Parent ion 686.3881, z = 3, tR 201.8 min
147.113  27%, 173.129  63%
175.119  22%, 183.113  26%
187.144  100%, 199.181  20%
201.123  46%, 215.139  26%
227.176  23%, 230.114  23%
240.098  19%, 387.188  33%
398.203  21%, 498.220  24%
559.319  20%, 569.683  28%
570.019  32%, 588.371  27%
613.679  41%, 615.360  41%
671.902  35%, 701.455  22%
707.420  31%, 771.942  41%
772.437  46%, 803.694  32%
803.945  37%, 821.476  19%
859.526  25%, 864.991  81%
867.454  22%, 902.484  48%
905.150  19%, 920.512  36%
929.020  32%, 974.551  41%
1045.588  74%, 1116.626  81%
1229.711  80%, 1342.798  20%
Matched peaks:
  147.113 y1
  588.371 y5
  701.455 y6
  859.526 y8
  974.551 y9
  1045.588 y10
  1116.626 y11
  1229.711 y12
  615.360 y12²⁺
  1342.798 y13
  671.902 y13²⁺
  707.420 y14²⁺
  771.942 y15²⁺
  821.476 y16²⁺
  864.991 y17²⁺
  929.020 y18²⁺
  201.123 b2
  920.512 y18-NH3²⁺
  183.113 b2-H2O
  398.203 b4-H2O
  173.129 a2
  199.181 internal IL-CO
  227.176 internal IL
  230.114 internal TQ
  387.188 internal SVEA
  772.437 y15²⁺ isotope
Plausible peptides: {"VTQSVEAILAADSAIAKLEK": "99%"}
PTMs: none; Molecular formula: C90H157N23O31; Share of listed intensity explained: 68%; Source protein: Ubiquitin carboxyl-terminal hydrolase (Usp5, Q9VZU7); Precursor neutral mass: 2056.142 Da; Order not fixed by the main ion series: V1-T2, S13-A14, A16-E19

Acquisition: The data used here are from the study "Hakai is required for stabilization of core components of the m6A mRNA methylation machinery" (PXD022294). Origin (species): Drosophila melanogaster. Recorded for this sample: strain: S2R+; material: cells; genotype: control knockdown (lacZ dsRNA). Proteins were subjected to digestion with trypsin. Setup: Q Exactive Plus, HCD.